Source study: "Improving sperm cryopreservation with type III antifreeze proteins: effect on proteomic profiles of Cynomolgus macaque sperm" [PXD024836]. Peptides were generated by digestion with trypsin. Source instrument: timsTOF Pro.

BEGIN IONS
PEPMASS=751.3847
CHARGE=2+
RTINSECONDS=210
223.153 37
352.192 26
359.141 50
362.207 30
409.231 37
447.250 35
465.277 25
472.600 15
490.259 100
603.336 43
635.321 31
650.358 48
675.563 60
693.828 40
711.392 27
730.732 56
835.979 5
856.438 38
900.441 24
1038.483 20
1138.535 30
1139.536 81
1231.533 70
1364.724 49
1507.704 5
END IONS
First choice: HLITHHQEPPHR
Reliability: 0.99
Mods: none | Chemical formula: C66H100N24O17 | Theoretical neutral mass: 1500.7698 Da | Precursor mass error: -10.0 ppm | Explained intensity: 24% | Precursor neutral mass: 1500.755 Da | Order taken from the database: H6-Q7, E8-P9, P10-R12
Matched peaks: a2 (223.153) | y3 (409.231) | b4 (465.277) | y5 (635.321) | y7 (900.441) | y9 (1138.535) | y11 (1364.724)